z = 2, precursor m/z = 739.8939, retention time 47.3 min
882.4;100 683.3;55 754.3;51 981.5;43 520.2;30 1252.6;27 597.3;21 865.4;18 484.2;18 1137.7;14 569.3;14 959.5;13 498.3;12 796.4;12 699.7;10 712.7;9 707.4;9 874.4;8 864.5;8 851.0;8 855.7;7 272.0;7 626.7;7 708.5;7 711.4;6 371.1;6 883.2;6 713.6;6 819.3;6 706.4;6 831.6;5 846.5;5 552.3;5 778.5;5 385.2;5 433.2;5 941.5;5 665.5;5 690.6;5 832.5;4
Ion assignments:
433.2 y5
498.3 b4
520.2 y6
569.3 a5 or y11^2+
597.3 b5
626.7 y12^2+
683.3 y7
707.4 b6-H2O
754.3 y8
778.5 b7-H2O
796.4 b7
864.5 y9-H2O
865.4 y9-NH3
882.4 y9
883.2 y9 13C
941.5 b8-H2O
959.5 b8
981.5 y10
1137.7 y11
1252.6 y12
Proposed sequence: LLDK(+27.99)VQAYSTAGGK - 90%
Elemental formula: C65H107N17O22; Monoisotopic mass: 1477.7777 Da; Precursor error: -3.0 ppm; Matched intensity: 76%

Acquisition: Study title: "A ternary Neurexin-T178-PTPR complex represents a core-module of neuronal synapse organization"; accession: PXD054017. Species in the dataset: Mus musculus and Rattus norvegicus. Experimental condition: material: brain membrane fraction; treatment: affinity purification with anti-NXPH3; method: Orbitrap Elite, CID top10. Proteins were digested with trypsin. Fragmentation technique: CID. Fragment masses are of low resolution, good to about 0.5 m/z.